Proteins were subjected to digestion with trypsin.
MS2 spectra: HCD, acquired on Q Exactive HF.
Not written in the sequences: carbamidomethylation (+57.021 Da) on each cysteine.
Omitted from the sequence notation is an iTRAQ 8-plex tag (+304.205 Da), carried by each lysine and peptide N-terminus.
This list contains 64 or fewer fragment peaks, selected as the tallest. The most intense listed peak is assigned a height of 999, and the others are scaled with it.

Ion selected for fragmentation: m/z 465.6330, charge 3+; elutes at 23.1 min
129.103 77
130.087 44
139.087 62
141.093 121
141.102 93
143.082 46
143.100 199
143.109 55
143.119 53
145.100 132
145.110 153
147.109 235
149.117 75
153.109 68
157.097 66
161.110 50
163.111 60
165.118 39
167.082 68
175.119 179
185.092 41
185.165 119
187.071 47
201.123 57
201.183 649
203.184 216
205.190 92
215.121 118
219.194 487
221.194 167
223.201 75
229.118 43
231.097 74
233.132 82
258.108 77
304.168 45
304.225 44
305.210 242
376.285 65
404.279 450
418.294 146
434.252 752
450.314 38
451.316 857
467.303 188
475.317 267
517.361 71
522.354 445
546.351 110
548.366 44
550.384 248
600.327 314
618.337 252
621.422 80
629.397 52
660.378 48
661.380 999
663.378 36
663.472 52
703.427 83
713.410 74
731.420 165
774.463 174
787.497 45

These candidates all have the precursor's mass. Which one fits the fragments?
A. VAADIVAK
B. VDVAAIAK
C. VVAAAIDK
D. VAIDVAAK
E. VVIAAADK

A; VAADIVAK.

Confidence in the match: 0.99
Explained peaks:
451.316	y1
522.354	y2
621.422	y3
404.279	b1
475.317	b2
546.351	b3
661.380	b4
774.463	b5
376.285	a1
258.108	internal AAD
305.210	tag ion